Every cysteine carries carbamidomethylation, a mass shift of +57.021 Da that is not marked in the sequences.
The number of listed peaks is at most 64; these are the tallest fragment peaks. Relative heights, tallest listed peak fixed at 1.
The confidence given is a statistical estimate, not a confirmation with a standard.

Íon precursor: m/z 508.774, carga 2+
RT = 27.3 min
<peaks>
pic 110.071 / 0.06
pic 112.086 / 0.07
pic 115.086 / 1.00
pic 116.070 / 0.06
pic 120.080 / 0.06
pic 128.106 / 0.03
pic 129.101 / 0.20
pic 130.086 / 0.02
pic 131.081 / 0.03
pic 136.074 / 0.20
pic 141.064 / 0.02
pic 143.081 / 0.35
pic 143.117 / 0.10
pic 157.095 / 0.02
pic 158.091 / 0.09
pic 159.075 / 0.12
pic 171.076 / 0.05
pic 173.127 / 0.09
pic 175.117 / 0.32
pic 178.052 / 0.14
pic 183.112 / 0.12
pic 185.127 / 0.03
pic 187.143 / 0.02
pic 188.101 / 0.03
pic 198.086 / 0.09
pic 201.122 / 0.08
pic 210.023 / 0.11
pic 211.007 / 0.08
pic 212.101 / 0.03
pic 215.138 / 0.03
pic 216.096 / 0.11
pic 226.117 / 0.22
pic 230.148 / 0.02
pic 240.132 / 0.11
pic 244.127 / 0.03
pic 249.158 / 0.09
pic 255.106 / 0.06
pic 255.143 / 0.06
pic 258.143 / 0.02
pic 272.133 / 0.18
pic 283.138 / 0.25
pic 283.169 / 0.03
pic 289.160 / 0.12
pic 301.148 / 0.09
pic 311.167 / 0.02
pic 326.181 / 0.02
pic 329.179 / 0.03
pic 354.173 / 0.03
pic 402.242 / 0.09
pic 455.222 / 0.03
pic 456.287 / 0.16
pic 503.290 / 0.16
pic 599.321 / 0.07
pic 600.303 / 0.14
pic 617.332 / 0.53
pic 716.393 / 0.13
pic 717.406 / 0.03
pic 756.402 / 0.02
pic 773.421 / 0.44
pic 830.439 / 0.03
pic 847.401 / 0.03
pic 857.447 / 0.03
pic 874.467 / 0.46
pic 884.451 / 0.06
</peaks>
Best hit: (carb)-VTGVNTINR [probable, 85%]
Modifications: carbamylation on the N-terminus; Chemical formula: C41H73N15O15; Theoretical neutral mass: 1015.5411 Da; Matched intensity: 74%; Bonds covered: 8 of 8; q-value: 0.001; Taxon: Streptomyces coelicolor; Residues whose order the peaks leave open: none
Ion assignments:
<peaks>
pic 110.071 / 0.06 "?"
pic 112.086 / 0.07 "imm(R-NH3)"
pic 115.086 / 1.00 "a1"
pic 116.070 / 0.06 "?"
pic 120.080 / 0.06 "?"
pic 128.106 / 0.03 "?"
pic 129.101 / 0.20 "internal-GV-CO"
pic 130.086 / 0.02 "?"
pic 131.081 / 0.03 "internal-TG-CO"
pic 136.074 / 0.20 "?"
pic 141.064 / 0.02 "internal-TG-H2O"
pic 143.081 / 0.35 "b1"
pic 143.117 / 0.10 "?"
pic 157.095 / 0.02 "internal-GV"
pic 158.091 / 0.09 "y1-NH3"
pic 159.075 / 0.12 "internal-TG"
pic 171.076 / 0.05 "?"
pic 173.127 / 0.09 "?"
pic 175.117 / 0.32 "y1"
pic 178.052 / 0.14 "?"
pic 183.112 / 0.12 "?"
pic 185.127 / 0.03 "?"
pic 187.143 / 0.02 "internal-TI-CO"
pic 188.101 / 0.03 "internal-NT-CO"
pic 198.086 / 0.09 "internal-NT-H2O"
pic 201.122 / 0.08 "?"
pic 210.023 / 0.11 "?"
pic 211.007 / 0.08 "?"
pic 212.101 / 0.03 "?"
pic 215.138 / 0.03 "internal-TI"
pic 216.096 / 0.11 "internal-NT"
pic 226.117 / 0.22 "b2-H2O"
pic 230.148 / 0.02 "?"
pic 240.132 / 0.11 "internal-TGV-H2O"
pic 244.127 / 0.03 "b2"
pic 249.158 / 0.09 "?"
pic 255.106 / 0.06 "?"
pic 255.143 / 0.06 "?"
pic 258.143 / 0.02 "internal-TGV"
pic 272.133 / 0.18 "y2-NH3"
pic 283.138 / 0.25 "b3-H2O"
pic 283.169 / 0.03 "?"
pic 289.160 / 0.12 "y2"
pic 301.148 / 0.09 "b3"
pic 311.167 / 0.02 "internal-NTI-H2O"
pic 326.181 / 0.02 "?"
pic 329.179 / 0.03 "internal-NTI"
pic 354.173 / 0.03 "?"
pic 402.242 / 0.09 "y3"
pic 455.222 / 0.03 "?"
pic 456.287 / 0.16 "?"
pic 503.290 / 0.16 "y4"
pic 599.321 / 0.07 "y5-H2O"
pic 600.303 / 0.14 "y5-NH3"
pic 617.332 / 0.53 "y5"
pic 716.393 / 0.13 "y6"
pic 717.406 / 0.03 "?"
pic 756.402 / 0.02 "?"
pic 773.421 / 0.44 "y7"
pic 830.439 / 0.03 "?"
pic 847.401 / 0.03 "?"
pic 857.447 / 0.03 "y8-NH3"
pic 874.467 / 0.46 "y8"
pic 884.451 / 0.06 "?"
</peaks>

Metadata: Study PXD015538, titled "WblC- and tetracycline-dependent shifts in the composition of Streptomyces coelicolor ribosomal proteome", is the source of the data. Sample origin: Streptomyces coelicolor A3(2). Sample details: strain: A3(2); material: 70S ribosome fraction; genotype: wild type; treatment: untreated. The enzyme used for digestion was trypsin. The spectra come from Q Exactive, and fragmentation was by HCD.